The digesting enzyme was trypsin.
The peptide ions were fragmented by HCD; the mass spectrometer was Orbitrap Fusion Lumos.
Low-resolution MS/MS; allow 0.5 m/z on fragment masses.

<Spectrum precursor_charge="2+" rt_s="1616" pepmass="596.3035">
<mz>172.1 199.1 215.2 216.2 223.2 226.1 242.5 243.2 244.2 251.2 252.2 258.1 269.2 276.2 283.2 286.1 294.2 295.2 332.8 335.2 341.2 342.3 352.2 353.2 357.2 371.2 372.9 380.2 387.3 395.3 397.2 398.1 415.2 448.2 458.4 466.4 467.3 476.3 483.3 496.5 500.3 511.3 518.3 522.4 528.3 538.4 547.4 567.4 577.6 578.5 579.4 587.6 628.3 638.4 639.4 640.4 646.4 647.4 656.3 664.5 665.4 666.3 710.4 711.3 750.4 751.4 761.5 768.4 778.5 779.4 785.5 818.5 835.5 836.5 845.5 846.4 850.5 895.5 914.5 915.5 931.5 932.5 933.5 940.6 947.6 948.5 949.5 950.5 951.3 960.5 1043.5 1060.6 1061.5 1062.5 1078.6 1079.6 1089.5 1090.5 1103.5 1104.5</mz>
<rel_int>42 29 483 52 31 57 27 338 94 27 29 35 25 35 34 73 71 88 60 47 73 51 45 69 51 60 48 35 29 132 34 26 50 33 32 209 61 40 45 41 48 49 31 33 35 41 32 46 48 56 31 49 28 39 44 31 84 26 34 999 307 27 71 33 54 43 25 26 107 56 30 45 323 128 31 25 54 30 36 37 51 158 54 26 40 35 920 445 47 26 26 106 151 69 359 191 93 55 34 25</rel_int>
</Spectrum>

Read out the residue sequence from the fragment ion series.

The precursor, m/z 596.3035 with charge state 2+, has neutral mass 1190.592 Da.

With water plus a proton (19.018) as the starting point, the y ladder from the C-terminus reads:
y2 294.2: +275.2 = a gap that could be F + K/Q, or K/Q + M(+15.99)
y3 395.3: +101.1 = T
y4 466.4: +71.1 = A
y5 567.4: +101.0 = T
y6 664.5: +97.1 = P
y7 778.5: +114.0 = N
y8 835.5: +57.0 = G
y9 949.5: +114.0 = N
y10 1078.6: +129.1 = E
Mass difference, last y ion to MH+: 113.0 = L/I

b ladder, starting at 1.007 for a proton, read from the N-terminus:
b2 243.2: +242.2 = a gap that could be E + L/I, or K/Q + N
b3 357.2: +114.0 = N
b5 528.3: +171.1 = a gap that could be G + N

That gives LENGNPTAT[gap 275.2]; these steps do not settle the rest. Mass does not tell L from I, so L stands for either.

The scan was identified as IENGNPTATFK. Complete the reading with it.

275.2 = FK (calculated 275.163)
Total: 1190.593 Da calculated, 1190.592 Da from the precursor.

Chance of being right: 0.99
Labelled peaks:
215.2  a2
243.2  b2
276.2  y2-H2O
294.2  y2
357.2  b3
395.3  y3
397.2  b4-NH3
466.4  y4
467.3  y4 isotope
511.3  b5-NH3
528.3  b5
567.4  y5
646.4  y6-H2O
664.5  y6
665.4  y6 isotope
778.5  y7
835.5  y8
836.5  y8 isotope
931.5  y9-H2O
932.5  y9-NH3
933.5  y9-NH3 isotope
949.5  y9
950.5  y9 isotope
1060.6  y10-H2O
1061.5  y10-NH3
1062.5  y10-NH3 isotope
1078.6  y10
1079.6  y10 isotope